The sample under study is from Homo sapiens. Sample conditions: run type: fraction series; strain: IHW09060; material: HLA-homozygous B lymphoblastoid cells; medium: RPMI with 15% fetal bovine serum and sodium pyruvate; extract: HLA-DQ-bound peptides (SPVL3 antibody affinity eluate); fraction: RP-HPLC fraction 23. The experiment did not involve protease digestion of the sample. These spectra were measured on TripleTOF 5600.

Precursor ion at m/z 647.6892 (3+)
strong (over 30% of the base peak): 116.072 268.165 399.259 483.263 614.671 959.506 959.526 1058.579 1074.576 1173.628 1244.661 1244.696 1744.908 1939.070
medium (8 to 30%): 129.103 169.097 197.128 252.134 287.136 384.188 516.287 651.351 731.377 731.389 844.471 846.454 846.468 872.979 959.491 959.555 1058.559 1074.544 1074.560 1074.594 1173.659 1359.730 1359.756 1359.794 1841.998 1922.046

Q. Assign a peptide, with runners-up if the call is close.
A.
#1 VPTANVSVVDLTCRLEKP, very high, 99%

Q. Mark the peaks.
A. 116.072 y1 | 197.128 b2 | 287.136 int. TAN | 384.188 int. PTAN | 483.263 b5 | 614.671 y17^3 | 651.351 b7-H2O | 846.454 y7 | 872.979 y16^2 | 959.526 y8 | 1074.560 y9 | 1173.628 y10 | 1359.730 y12 | 1744.908 y16 | 1841.998 y17